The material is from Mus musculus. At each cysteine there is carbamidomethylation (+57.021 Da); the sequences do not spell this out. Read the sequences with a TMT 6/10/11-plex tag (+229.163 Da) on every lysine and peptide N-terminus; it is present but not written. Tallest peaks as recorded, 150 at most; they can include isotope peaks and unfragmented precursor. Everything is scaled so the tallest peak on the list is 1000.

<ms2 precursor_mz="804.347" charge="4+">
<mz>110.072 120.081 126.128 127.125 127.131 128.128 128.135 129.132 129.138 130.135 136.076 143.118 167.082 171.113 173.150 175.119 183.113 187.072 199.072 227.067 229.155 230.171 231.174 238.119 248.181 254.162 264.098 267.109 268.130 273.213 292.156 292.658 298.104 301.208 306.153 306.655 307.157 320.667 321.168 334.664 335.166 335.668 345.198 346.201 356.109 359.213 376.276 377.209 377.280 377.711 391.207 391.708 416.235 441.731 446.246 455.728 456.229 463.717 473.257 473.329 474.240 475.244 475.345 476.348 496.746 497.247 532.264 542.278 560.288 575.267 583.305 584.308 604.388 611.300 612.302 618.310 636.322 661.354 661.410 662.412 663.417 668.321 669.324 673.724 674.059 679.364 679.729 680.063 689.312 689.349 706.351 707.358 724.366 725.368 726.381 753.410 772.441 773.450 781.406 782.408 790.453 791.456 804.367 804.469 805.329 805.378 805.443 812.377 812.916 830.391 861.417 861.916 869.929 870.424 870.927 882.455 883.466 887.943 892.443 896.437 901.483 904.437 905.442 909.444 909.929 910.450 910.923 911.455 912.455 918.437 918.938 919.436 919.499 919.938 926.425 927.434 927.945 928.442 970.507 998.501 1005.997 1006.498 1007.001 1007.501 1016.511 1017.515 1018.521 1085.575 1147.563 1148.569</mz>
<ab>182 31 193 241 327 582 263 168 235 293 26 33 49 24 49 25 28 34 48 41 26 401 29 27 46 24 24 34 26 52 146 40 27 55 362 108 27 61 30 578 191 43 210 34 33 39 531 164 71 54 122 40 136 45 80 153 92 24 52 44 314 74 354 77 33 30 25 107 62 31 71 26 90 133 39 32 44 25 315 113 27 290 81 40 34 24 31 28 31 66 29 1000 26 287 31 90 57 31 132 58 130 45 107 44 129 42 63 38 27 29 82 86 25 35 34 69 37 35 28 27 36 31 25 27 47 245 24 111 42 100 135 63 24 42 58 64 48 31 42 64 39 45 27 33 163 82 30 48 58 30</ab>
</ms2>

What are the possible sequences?
1) DEHGLEPAS(+79.97)PRHS(+79.97)DNPS(+79.97)EEGEVK (confidence 99%)

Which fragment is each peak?
376.276  y1
475.345  y2
604.388  y3
661.410  y4
790.453  y5
919.499  y6
345.198  b1
474.240  b2
611.300  b3
306.153  b3++
668.321  b4
334.664  b4++
781.406  b5
391.207  b5++
910.450  b6
455.728  b6++
772.441  y5-H2O
901.483  y6-H2O
1085.575  y8-H3PO4
892.443  b6-H2O
1147.563  b9-H3PO4
446.246  a2
583.305  a3
753.410  a5
882.455  a6
143.118  GL-CO internal
171.113  GL internal
187.072  EG internal
254.162  PR internal
267.109  EH internal
110.072  H immonium
230.171  whole tag
126.128  tag reporter
127.125  tag reporter
127.131  tag reporter
128.128  tag reporter
128.135  tag reporter
129.132  tag reporter
129.138  tag reporter
130.135  tag reporter
231.174  whole tag isotope
306.655  b3++ isotope
307.157  b3++ 2nd isotope
335.166  b4++ isotope
335.668  b4++ 2nd isotope
346.201  b1 isotope
377.280  y1 isotope
391.708  b5++ isotope
456.229  b6++ isotope
475.244  b2 isotope
476.348  y2 isotope
584.308  a3 isotope
612.302  b3 isotope
662.412  y4 isotope
663.417  y4 2nd isotope
669.324  b4 isotope
773.450  y5-H2O isotope
782.408  b5 isotope
791.456  y5 isotope
883.466  a6 isotope
911.455  b6 isotope
912.455  b6 2nd isotope
1148.569  b9-H3PO4 isotope